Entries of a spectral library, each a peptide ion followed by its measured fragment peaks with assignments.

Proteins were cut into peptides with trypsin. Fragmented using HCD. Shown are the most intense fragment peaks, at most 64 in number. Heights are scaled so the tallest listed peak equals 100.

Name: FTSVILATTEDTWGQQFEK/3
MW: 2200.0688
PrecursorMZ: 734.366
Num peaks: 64
101.071 14 Q immonium
102.055 16 E immonium
104.053 9
110.071 40
113.071 12
120.081 100 F immonium
129.102 30 y1-H2O
130.065 11
130.086 21 y1-NH3
136.076 40
141.066 12
143.118 12
147.113 33 y1
157.134 8 int. LA-CO
159.078 10
159.092 65 W immonium
159.113 9 int. SV-CO
161.093 10 int. TS-CO
171.077 9 int. TS-H2O
171.113 8
171.150 13
173.129 8
175.119 18
176.107 16
183.150 7
185.092 7 int. TT-H2O
185.129 7 int. LA
185.165 6 int. VI-CO
187.108 9 int. SV
187.145 7
189.087 8 int. TS
199.144 6
199.181 11 int. IL-CO
201.124 14
203.103 6 int. TT
213.160 7 int. VI
215.139 9
217.137 6
221.129 23 a2
223.108 8
227.176 9 int. IL
227.276 8
231.098 6 int. TE
231.114 11 b2-H2O
233.165 8
244.166 14
249.124 16 b2
258.145 11 y2-H2O
276.156 9 y2
300.136 8
300.192 8 int. SVI
314.149 6
318.145 16 b3-H2O
346.124 7 int. TED
417.215 11 b4-H2O
423.225 15 y3
534.257 6 y4-NH3
551.282 9 y4
679.344 6 y5
736.364 56 y6
922.444 22 y7
1023.489 10 y8
1138.517 14 y9
1267.561 7 y10
Confidence in the match: 99%

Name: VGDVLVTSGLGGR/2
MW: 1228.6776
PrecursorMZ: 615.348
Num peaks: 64
102.055 6
110.071 10
120.081 6
136.076 80
145.061 6 int. SG
155.082 9
156.077 6
157.097 7 b2
165.055 8
175.119 14 y1
182.081 18
185.165 41 int. VL-CO
187.108 11 int. DV-CO
201.123 9 int. VT
213.160 27 int. VL
215.103 7 int. DV
223.156 7
227.268 9
227.283 13
244.093 7
251.151 28
256.129 12
265.119 9
272.124 78 b3
283.129 8
289.163 5 y3
308.124 11
322.140 6
328.186 7 int. DVL
343.198 28 a4
361.184 7
364.235 25
371.193 18 b4
377.146 16
385.136 8
385.207 20 int. GDVL
390.197 10
419.193 10
430.174 7
437.204 8
439.254 6
456.284 14 a5
459.267 13 y5
484.277 14 b5
489.267 11
517.272 23
546.300 27 y6
588.306 21
647.348 91 y7
663.401 5
679.360 7
728.405 6 y8-H2O
735.380 61
746.417 100 y8
774.418 7
792.445 13
804.442 8
834.447 14
859.501 83 y9
921.478 24
958.568 14 y10
1017.503 6
1073.596 7 y11
1130.613 14 y12
Confidence in the match: 99%